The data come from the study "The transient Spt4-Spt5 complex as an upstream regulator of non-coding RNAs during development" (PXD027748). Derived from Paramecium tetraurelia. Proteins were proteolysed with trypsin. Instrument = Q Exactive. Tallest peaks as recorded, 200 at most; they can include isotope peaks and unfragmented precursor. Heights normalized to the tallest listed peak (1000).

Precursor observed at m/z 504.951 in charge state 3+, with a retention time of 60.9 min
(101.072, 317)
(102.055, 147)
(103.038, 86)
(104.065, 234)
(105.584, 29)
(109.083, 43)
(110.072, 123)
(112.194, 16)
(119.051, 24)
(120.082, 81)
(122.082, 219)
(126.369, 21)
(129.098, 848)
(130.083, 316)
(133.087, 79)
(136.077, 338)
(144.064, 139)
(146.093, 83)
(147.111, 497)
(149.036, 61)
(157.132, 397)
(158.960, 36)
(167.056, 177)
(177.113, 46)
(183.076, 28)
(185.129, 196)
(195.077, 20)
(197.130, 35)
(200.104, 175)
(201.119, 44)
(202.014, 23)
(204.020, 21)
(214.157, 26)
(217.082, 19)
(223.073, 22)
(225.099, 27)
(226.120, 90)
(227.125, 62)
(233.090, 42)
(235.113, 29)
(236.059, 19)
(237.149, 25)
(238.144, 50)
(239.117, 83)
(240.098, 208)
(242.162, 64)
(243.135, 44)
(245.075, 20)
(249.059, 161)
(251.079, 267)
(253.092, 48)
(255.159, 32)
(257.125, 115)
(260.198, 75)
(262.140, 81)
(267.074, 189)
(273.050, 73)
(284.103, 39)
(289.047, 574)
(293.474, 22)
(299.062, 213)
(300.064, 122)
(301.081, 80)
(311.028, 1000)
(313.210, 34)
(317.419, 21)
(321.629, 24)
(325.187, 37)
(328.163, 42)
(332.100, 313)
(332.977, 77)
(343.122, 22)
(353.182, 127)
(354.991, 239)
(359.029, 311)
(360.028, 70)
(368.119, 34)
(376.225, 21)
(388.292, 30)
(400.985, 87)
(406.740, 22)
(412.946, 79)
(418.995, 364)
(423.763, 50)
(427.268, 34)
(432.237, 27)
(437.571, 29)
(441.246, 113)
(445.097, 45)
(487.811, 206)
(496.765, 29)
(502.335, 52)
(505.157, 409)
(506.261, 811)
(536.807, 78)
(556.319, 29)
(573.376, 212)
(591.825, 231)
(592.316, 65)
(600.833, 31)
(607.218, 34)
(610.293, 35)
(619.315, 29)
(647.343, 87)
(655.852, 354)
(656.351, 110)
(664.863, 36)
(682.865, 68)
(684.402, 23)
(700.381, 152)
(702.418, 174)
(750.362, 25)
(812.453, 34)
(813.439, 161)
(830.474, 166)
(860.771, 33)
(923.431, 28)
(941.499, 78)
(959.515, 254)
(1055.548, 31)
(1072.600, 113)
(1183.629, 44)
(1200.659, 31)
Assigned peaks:
y1 147.11
y2 260.20
y3 388.29
y4 502.34
y5 573.38
y6 702.42
y7 830.47
y8 959.52
y9 1072.60
y9++ 536.81
y10 1200.66
y10++ 600.83
y11++ 664.86
y12++ 700.38
b2 185.13
b4 441.25
y6-H2O 684.40
y7-NH3 813.44
y7-H2O++ 406.74
y8-H2O 941.50
y10-NH3 1183.63
y10-H2O++ 591.83
y10-NH3++ 592.32
y11-H2O++ 655.85
a2 157.13
internal AQQ 328.16
internal ANKI 427.27
imm. Q 101.07
imm. E 102.06
y11-H2O++ 13C 656.35
Candidate peptides:
1) LAQQLEQEANKIK - very high, 99%
PTMs: none | Calculated mass: 1511.8308 Da | Bond coverage: 12 of 12 | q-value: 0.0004 | Precursor neutral mass: 1511.831 Da